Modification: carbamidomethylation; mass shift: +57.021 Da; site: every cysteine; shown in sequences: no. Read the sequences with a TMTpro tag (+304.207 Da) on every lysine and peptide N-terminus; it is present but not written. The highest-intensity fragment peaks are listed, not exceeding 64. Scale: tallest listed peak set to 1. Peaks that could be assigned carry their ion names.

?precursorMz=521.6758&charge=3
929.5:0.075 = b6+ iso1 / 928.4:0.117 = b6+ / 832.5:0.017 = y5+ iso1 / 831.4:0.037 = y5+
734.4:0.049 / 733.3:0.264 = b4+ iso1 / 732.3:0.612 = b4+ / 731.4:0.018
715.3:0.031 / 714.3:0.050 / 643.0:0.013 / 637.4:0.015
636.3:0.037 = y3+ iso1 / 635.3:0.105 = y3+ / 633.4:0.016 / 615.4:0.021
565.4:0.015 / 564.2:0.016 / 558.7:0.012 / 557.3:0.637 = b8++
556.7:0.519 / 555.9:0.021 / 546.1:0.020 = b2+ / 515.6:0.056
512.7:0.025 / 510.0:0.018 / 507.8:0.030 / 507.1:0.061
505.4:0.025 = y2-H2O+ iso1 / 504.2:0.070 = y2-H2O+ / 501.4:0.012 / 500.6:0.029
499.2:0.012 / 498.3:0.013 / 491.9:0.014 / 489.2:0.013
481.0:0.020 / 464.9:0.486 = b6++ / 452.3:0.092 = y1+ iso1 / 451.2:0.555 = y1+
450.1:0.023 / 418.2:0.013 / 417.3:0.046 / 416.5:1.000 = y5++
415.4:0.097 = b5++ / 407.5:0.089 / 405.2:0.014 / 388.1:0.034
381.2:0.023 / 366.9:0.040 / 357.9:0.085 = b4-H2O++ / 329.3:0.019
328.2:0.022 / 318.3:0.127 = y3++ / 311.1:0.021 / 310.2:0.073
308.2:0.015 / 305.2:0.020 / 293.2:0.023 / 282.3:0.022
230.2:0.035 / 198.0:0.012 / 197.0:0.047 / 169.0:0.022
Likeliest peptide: QLSVPVIAK [0.99]
PTMs: only the fixed ones; Theoretical neutral mass: 1562.0053 Da; Error: +0.2 ppm; Matched intensity: 72%; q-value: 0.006; Organism: Homo sapiens

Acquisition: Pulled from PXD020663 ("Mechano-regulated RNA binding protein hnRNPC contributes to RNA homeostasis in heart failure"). The origin of the sample is Homo sapiens. Digestion enzyme: trypsin. MS2 spectra: CID, acquired on Orbitrap Fusion Lumos. Fragment tolerance: 0.5 m/z.